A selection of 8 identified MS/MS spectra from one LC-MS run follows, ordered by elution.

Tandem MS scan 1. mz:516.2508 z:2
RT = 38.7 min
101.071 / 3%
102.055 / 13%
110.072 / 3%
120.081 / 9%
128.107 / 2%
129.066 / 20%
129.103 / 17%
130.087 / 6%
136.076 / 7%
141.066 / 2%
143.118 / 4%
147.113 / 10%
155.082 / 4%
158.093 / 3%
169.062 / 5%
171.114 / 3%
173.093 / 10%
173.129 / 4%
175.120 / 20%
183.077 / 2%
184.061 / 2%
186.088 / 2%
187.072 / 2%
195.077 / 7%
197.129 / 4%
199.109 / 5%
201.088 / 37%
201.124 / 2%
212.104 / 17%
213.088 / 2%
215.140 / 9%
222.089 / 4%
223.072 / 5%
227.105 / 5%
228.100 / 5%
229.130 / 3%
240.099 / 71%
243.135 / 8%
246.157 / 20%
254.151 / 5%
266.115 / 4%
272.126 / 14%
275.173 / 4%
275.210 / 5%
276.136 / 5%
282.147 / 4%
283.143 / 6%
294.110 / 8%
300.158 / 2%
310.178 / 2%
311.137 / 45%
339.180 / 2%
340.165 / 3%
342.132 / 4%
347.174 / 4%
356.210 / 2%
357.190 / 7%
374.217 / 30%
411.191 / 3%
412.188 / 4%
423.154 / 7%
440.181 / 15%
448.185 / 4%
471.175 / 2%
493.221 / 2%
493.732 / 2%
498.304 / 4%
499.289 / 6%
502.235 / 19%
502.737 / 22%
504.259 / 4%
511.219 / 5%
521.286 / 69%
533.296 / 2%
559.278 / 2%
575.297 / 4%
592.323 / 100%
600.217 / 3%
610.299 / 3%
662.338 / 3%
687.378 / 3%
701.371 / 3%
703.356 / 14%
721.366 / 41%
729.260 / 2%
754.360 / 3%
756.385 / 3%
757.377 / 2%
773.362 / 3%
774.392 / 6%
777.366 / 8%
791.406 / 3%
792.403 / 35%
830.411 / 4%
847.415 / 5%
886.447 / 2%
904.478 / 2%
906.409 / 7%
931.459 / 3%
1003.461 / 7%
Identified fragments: y1 = 175.120; y2 = 246.157; y3 = 374.217; y4 = 521.286; y5 = 592.323; y6 = 721.366; y7 = 792.403; b2 = 240.099; b3 = 311.137; b4 = 440.181; b5 = 511.219; y1-NH3 = 158.093; y2-NH3 = 229.130; y3-NH3 = 357.190; y4-NH3 = 504.259; y5-NH3 = 575.297; y6-H2O = 703.356; y7-H2O = 774.392; b2-H2O = 222.089; b2-NH3 = 223.072; b3-NH3 = 294.110; b4-NH3 = 423.154; a2 = 212.104; a3 = 283.143; a4 = 412.188; internal-AE-CO = 173.093; internal-AE-H2O = 183.077; internal-AE = 201.088; internal-AEA = 272.126; internal-FQ = 276.136; internal-AFQ = 347.174; Imm-Q = 101.071; Imm-E = 102.055; Imm-F = 120.081
Sequence: (pyro)-QQAEAFQAR 0.99
Theoretical neutral mass: 1030.4832 Da
Bond coverage: 7 of 8
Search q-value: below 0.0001

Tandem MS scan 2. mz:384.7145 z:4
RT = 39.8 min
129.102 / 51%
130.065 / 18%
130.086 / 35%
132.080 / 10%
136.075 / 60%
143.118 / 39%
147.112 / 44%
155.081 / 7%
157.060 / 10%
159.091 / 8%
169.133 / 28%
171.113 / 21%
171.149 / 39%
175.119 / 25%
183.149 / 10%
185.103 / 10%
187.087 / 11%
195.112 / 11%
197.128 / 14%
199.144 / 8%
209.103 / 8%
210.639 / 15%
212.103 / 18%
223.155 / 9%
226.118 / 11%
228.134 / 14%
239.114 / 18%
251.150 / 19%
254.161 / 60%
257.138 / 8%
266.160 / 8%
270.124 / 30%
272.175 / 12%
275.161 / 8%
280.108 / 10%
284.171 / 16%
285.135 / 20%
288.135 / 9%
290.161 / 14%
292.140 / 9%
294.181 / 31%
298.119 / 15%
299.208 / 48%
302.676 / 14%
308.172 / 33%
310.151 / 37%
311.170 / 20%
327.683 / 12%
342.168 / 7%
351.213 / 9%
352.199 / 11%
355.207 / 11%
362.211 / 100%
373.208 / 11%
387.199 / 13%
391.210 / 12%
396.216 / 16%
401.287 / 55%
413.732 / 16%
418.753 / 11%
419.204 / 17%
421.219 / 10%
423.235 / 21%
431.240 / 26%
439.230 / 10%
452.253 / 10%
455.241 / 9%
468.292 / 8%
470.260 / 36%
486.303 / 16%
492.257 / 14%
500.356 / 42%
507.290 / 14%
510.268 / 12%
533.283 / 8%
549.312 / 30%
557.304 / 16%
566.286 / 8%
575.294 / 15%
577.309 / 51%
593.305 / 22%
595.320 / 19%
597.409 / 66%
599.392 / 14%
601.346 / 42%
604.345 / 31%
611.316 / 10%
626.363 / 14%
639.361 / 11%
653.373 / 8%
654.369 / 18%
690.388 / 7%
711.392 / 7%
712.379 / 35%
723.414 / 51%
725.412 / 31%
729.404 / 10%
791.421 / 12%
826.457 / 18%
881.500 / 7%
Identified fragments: y1 = 147.112; y2 = 294.181; y3 = 431.240; y5 = 601.346; y6 = 729.404; y7 = 826.457; y7 2+ = 413.732; b2 = 171.113; y1-H2O = 129.102; y1-NH3 = 130.086; y6-NH3 = 712.379; b4-H2O = 391.210; a2 = 143.118
Sequence: VATHLSTPQGLHFK 0.99
Theoretical neutral mass: 1534.8256 Da
Bond coverage: 7 of 13
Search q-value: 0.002

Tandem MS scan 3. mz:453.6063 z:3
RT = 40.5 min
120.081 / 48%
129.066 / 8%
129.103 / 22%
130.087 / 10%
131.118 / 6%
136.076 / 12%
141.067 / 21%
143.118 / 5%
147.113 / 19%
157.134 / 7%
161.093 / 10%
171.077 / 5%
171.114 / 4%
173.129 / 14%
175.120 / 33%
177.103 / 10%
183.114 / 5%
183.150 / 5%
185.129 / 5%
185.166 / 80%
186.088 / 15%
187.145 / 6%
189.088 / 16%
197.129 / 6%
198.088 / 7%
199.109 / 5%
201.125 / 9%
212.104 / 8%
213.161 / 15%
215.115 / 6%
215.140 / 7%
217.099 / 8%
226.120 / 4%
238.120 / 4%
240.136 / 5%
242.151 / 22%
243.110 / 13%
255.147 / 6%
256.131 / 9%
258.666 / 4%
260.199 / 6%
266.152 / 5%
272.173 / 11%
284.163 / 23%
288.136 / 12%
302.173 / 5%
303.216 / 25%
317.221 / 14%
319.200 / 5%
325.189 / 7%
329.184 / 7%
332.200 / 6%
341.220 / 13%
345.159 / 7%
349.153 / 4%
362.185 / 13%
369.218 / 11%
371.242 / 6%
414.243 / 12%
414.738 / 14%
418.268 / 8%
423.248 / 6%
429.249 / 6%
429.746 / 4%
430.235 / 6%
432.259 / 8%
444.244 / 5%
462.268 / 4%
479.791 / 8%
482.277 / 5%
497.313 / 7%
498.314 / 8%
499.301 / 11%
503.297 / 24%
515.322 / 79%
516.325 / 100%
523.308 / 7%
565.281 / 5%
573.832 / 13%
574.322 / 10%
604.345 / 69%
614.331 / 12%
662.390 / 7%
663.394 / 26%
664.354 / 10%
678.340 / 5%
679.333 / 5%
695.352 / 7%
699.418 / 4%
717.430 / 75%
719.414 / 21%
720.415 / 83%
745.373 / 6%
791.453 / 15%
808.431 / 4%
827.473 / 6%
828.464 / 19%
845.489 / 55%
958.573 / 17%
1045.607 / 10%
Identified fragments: y1 = 175.120; y2 = 303.216; y3 = 432.259; y4 = 503.297; y5 = 604.345; y6 = 717.430; y7 = 845.489; y7 2+ = 423.248; y8 = 958.573; y8 2+ = 479.791; y9 = 1045.607; y9 2+ = 523.308; y10 2+ = 573.832; b2 = 213.161; y6-H2O = 699.418; y7-H2O = 827.473; y7-NH3 = 828.464; y7-NH3 2+ = 414.738; a2 = 185.166; internal-ITS-H2O = 284.163; internal-ITS = 302.173; internal-SLQ = 329.184; internal-TSLQ = 430.235
Sequence: VITSLQLTAEKR 0.99
Theoretical neutral mass: 1357.7929 Da
Bond coverage: 10 of 11
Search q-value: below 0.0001
Further peaks fit a co-eluting peptide: GGAGFPTGLK (2+, m/z 452.75): y1 = 147.113; b3 = 186.088; b4 = 243.110; y2 = 260.199; y3 = 317.221; y4 = 418.268; y5 = 515.322; y6 = 662.390; y7 = 719.414

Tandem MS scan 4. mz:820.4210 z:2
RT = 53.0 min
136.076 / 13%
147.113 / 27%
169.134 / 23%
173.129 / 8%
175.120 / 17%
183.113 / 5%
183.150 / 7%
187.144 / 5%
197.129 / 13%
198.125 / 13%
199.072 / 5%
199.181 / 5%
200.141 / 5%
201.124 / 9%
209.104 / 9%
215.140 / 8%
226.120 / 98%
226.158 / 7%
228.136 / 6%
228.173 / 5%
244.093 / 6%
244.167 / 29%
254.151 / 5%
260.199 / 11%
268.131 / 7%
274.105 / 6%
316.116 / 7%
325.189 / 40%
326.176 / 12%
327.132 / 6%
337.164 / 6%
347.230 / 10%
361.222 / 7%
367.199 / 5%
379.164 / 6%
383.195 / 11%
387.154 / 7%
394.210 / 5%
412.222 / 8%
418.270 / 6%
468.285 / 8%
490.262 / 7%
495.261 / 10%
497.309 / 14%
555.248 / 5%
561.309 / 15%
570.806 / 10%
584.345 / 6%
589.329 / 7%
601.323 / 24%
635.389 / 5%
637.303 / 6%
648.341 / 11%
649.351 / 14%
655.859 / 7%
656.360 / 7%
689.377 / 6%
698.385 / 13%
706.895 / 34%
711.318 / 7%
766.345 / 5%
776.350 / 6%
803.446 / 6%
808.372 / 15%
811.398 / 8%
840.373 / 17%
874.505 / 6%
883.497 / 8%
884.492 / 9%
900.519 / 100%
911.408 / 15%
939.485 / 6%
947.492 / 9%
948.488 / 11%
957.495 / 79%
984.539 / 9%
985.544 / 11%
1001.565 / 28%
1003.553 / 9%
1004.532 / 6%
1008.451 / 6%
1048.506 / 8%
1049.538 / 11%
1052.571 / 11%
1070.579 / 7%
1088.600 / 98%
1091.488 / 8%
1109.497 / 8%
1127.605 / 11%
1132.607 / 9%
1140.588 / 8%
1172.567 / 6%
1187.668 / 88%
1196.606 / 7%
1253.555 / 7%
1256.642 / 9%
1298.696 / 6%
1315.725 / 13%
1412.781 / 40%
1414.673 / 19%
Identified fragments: y1 = 147.113; y2 = 260.199; y3 = 347.230; y4 = 418.270; y8 = 874.505; y9 = 1003.553; y10 = 1140.588; y10 2+ = 570.806; y12 2+ = 655.859; b4 = 387.154; b6 = 637.303; b7 = 766.345; b9 = 1008.451; b10 = 1109.497; b10 2+ = 555.248; y9-H2O = 985.544; b10-H2O = 1091.488; precursor-H2O 2+ = 811.398; y12 2+ iso1 = 656.360
Sequence: (ac)-ATDGLHENQTLASLK 0.90
Theoretical neutral mass: 1638.8213 Da
Bond coverage: 11 of 14
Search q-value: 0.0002
Further peaks fit a co-eluting peptide: KVPQVSTPTLVEVSR (2+, m/z 820.48): y1 = 175.120; b2 = 228.173; y3 = 361.222; y4 = 490.262; y8 = 900.519; y9 = 1001.565; y10 = 1088.600; y11 = 1187.668; y12 = 1315.725; y13 = 1412.781

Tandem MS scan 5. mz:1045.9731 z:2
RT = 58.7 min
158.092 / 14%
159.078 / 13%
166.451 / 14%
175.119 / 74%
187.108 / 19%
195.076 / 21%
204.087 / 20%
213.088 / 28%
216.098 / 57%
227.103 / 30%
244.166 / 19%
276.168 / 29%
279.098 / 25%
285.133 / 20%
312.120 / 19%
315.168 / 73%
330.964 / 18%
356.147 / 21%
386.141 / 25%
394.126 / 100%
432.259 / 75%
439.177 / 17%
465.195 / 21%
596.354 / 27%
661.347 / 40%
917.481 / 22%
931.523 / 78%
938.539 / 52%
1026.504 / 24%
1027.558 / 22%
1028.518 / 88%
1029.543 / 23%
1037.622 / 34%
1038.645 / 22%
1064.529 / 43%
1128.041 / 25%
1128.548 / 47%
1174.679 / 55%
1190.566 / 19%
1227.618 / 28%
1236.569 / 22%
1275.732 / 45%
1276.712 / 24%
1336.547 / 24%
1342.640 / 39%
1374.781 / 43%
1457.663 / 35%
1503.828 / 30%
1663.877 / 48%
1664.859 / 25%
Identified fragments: y6 = 661.347; y8 = 917.481; y9 = 1064.529; y10 = 1227.618; b2 = 279.098; b3 = 394.126
Sequence: YDDVEGANYFQQANELSK 0.90
Theoretical neutral mass: 2089.9229 Da
Bond coverage: 6 of 17
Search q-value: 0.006
Further peaks fit a co-eluting peptide: SQVIC(cam)EVTHVTLQGGPPLR (2+, m/z 1046.06): y1 = 175.119; b2 = 216.098; b3 = 315.168; y6 = 596.354; y9 = 938.539; y11 = 1174.679; y13 = 1374.781; y14 = 1503.828

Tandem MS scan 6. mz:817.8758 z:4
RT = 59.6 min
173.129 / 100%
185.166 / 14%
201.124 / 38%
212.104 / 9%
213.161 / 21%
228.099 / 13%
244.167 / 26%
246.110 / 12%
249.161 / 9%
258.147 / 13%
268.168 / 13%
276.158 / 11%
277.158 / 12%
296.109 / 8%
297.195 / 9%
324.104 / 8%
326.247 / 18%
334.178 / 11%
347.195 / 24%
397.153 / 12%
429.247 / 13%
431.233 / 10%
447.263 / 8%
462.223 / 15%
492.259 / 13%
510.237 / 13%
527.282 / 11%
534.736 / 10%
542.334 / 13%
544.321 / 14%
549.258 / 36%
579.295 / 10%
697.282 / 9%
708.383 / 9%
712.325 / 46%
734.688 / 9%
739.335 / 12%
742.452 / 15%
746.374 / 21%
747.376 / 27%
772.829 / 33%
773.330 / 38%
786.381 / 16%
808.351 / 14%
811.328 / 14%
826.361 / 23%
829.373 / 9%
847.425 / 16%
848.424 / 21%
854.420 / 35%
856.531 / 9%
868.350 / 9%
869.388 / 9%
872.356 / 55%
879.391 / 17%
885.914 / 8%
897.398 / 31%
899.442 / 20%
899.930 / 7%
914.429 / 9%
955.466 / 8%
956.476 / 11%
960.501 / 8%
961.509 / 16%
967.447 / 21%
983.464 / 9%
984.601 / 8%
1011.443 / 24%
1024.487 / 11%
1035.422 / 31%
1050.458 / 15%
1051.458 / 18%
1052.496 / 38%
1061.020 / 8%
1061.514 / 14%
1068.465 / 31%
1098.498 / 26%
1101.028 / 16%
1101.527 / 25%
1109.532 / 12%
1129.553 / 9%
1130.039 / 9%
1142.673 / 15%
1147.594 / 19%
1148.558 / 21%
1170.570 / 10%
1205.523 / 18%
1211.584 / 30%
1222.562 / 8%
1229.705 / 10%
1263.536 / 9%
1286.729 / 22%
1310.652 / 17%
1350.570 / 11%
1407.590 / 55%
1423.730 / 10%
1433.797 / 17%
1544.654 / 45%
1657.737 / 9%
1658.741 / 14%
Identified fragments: y2 = 276.158; y3 = 347.195; y4 = 462.223; y5 = 549.258; y6 = 712.325; y7 = 872.356; y8 = 1035.422; y10 = 1263.536; y11 = 1350.570; y12 = 1407.590; y13 = 1544.654; y13 2+ = 772.829; y14 = 1657.737; y14 2+ = 829.373; y15 2+ = 885.914; y16 2+ = 967.447; y18 2+ = 1052.496; y19 2+ = 1101.028; b2 = 201.124; b3 = 258.147; b5 = 492.259; b6 = 579.295; b7 = 739.335; b8 = 826.361; b9 = 897.398; b10 = 1011.443; b11 = 1068.465; b11 2+ = 534.736; b8-H2O = 808.351; b9-H2O = 879.391; b11-H2O = 1050.458; b13-NH3 = 1205.523; b17-NH3 2+ = 854.420; a2 = 173.129; internal-GPG = 212.104; internal-LY-CO = 249.161; internal-LGP = 268.168; internal-LY = 277.158; internal-YC(cam)-CO = 296.109; internal-YC(cam) = 324.104; internal-GLY = 334.178; internal-HGSD = 397.153; internal-PGLY = 431.233; internal-GLYL = 447.263; internal-PGLYL = 544.321; y13 2+ iso1 = 773.330; b11-H2O iso1 = 1051.458; y19 2+ iso1 = 1101.527; y14 iso1 = 1658.741
Sequence: SLGPHSC(cam)SANGPGLYLIHGSDLYC(cam)YSDAEK 0.99
Theoretical neutral mass: 3267.4601 Da
Bond coverage: 24 of 29
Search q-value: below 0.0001
Further peaks fit a co-eluting peptide: VLLVIDEPHTDWAK (2+, m/z 818.44): b2 = 213.161; b3 = 326.247; y8 = 983.464; y9 = 1098.498; y10 = 1211.584; y11 = 1310.652; y12 = 1423.730

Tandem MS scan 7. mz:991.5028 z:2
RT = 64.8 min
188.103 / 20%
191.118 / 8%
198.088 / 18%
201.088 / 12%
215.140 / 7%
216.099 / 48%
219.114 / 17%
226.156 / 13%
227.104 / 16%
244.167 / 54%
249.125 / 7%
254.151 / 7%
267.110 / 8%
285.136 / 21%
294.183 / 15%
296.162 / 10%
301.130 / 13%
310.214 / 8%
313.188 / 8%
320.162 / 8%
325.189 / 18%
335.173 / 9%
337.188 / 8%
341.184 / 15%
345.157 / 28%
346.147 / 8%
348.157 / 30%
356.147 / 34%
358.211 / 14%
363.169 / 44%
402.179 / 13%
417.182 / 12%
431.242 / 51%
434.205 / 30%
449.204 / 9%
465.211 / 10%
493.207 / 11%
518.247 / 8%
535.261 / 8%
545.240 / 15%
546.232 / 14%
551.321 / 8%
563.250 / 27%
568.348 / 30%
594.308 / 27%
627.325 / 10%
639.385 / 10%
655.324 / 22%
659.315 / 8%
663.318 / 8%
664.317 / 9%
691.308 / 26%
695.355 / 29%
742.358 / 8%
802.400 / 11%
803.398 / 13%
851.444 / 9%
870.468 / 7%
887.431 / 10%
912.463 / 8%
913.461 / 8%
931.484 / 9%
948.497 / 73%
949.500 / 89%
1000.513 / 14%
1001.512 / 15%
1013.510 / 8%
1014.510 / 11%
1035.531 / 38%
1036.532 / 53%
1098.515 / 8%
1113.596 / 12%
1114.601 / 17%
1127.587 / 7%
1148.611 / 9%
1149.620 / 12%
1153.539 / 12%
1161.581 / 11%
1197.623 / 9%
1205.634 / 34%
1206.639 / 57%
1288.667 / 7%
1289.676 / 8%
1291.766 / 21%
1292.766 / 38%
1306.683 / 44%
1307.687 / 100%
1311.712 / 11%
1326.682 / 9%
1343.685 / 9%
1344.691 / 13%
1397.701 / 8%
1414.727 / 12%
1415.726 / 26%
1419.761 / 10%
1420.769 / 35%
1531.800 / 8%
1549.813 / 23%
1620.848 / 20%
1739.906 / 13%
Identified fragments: y2 = 294.183; y3 = 431.242; y4 = 594.308; y5 = 695.355; y7 = 851.444; y8 = 948.497; y9 = 1035.531; y10 = 1148.611; y11 = 1205.634; y12 = 1306.683; y13 = 1419.761; b2 = 216.099; b3 = 363.169; b4 = 434.205; b5 = 563.250; y12-H2O = 1288.667; y14-NH3 = 1531.800; b2-H2O = 198.088; b3-H2O = 345.157; b4-NH3 = 417.182; b5-H2O = 545.240; a2 = 188.103; a3 = 335.173; internal-PGV = 254.151; internal-TFA = 320.162; internal-SPGV = 341.184; internal-FAE = 348.157; internal-TYH = 402.179; internal-TFAE = 449.204; internal-PGVTYH = 655.324; y10 iso1 = 1149.620; y12-H2O iso1 = 1289.676
Sequence: NTFAEITGLSPGVTYHFK 0.90
Theoretical neutral mass: 1980.9945 Da
Bond coverage: 14 of 17
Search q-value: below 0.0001

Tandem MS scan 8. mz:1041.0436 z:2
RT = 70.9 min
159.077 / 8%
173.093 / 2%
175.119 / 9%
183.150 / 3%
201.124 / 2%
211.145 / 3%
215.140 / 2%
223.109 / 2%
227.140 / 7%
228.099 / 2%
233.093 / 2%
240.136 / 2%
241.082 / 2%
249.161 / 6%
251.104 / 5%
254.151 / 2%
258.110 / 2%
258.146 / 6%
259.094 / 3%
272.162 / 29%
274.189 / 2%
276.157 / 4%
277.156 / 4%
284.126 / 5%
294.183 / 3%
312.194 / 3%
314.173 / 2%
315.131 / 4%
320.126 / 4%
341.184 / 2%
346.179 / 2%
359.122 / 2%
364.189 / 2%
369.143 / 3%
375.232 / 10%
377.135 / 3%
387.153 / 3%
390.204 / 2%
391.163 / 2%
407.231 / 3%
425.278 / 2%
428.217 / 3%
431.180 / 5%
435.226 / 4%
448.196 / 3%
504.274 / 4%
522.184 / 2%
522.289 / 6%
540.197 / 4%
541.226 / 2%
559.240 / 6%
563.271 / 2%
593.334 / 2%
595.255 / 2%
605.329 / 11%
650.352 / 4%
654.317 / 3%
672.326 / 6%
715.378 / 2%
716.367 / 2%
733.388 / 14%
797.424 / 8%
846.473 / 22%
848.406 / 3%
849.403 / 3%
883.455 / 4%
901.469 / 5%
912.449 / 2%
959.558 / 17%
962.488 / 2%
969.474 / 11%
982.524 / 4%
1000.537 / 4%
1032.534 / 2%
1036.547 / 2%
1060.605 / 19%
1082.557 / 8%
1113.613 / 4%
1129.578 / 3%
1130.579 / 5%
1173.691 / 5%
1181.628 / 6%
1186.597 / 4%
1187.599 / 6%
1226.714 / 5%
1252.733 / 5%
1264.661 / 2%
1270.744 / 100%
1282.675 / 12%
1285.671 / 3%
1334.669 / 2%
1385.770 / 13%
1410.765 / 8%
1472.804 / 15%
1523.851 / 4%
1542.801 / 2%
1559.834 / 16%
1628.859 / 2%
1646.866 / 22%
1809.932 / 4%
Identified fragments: y1 = 175.119; y2 = 274.189; y5 = 605.329; y6 = 733.388; y7 = 846.473; y8 = 959.558; y9 = 1060.605; y10 = 1173.691; y11 = 1270.744; y12 = 1385.770; y13 = 1472.804; y14 = 1559.834; y15 = 1646.866; y16 = 1809.932; b2 = 159.077; b3 = 272.162; b4 = 435.226; y6-H2O = 715.378; y6-NH3 = 716.367; y9-NH3 2+ = 522.289; y11-H2O = 1252.733; y14-NH3 = 1542.801; y15-H2O = 1628.859; b3-H2O = 254.151; a4 = 407.231; precursor-NH3 2+ = 1032.534; internal-PL-CO = 183.150; internal-TV = 201.124; internal-PL = 211.145; internal-LT = 215.140; internal-YS-CO = 223.109; internal-YS-H2O = 233.093; internal-LY-CO = 249.161; internal-YS = 251.104; internal-LY = 277.156; internal-PLT-H2O = 294.183; internal-PLT = 312.194; internal-LYS-H2O = 346.179; internal-LYS = 364.189; internal-SSSD = 377.135; internal-SSDP = 387.153; internal-PLTL = 425.278
Sequence: SALYSSSDPLTLLQTETVR 0.99
Theoretical neutral mass: 2080.0688 Da
Bond coverage: 15 of 18
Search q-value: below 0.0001
Further peaks fit a co-eluting peptide: ATEEQLKTVIGDFGAFVEK (2+, m/z 1041.55): b2 = 173.093; y2 = 276.157; b4 = 431.180; b5 = 559.240; y5 = 593.334; y6 = 650.352; b6 = 672.326; y7 = 797.424; b8 = 901.469; y8 = 912.449; y9 = 969.474; b9 = 1000.537; y10 = 1082.557; y11 = 1181.628; y12 = 1282.675; b12 = 1285.671; y13 = 1410.765; y14 = 1523.851

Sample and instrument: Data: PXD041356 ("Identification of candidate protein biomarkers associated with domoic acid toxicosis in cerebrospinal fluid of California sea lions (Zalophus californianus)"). The sample originates from Zalophus californianus. Sample conditions: material: cerebrospinal fluid; setting: stranded animals in rehabilitation, collected post-mortem. The protease used was trypsin. Spectrometer: Orbitrap Fusion Lumos.